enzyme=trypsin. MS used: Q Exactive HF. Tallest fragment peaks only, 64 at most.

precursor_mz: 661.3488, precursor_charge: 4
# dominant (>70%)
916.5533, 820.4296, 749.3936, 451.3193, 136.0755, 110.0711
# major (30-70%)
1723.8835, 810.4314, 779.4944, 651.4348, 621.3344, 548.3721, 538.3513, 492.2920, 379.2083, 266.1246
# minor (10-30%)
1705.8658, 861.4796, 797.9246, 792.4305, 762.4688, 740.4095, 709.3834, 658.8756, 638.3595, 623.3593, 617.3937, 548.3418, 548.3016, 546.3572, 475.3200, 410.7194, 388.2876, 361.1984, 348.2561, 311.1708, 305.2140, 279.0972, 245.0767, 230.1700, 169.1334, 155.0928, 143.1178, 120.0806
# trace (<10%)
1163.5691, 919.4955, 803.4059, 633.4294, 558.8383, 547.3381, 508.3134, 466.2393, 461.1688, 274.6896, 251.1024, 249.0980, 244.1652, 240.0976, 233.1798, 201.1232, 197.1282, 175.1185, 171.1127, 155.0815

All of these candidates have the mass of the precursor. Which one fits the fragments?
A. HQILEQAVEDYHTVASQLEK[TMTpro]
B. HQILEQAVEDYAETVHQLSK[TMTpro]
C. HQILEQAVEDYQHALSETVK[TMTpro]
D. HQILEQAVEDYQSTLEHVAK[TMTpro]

Option B. The number of matched b and y ions is 15 for A, 22 for B, 16 for C and 15 for D.

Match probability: 99%
Ion assignments:
  451.3193 y1 +K[TMTpro]
  538.3513 y2 +S
  651.4348 y3 +L
  779.4944 y4 +Q
  916.5533 y5 +H
  508.3134 y6++ +V
  558.8383 y7++ +T
  623.3593 y8++ +E
  658.8756 y9++ +A
  740.4095 y10++ +Y
  797.9246 y11++ +D
  1723.8835 y12 +E
  266.1246 b2 +HQ
  379.2083 b3 +I
  492.2920 b4 +L
  621.3344 b5 +E
  311.1708 b5++
  749.3936 b6 +Q
  820.4296 b7 +A
  410.7194 b7++
  919.4955 b8 +V
  1163.5691 b10 +ED
  633.4294 y3-H2O
  762.4688 y4-NH3
  1705.8658 y12-H2O
  249.0980 b2-NH3
  361.1984 b3-H2O
  803.4059 b7-NH3
  792.4305 a7
  143.1178 int(AV-CO)
  171.1127 int(AV)
  201.1232 int(TV)
  245.0767 int(ED)
  251.1024 int(DY-CO)
  279.0972 int(DY)
  466.2393 int(TVHQ)
  110.0711 imm H
  136.0755 imm Y
  305.2140 intact tag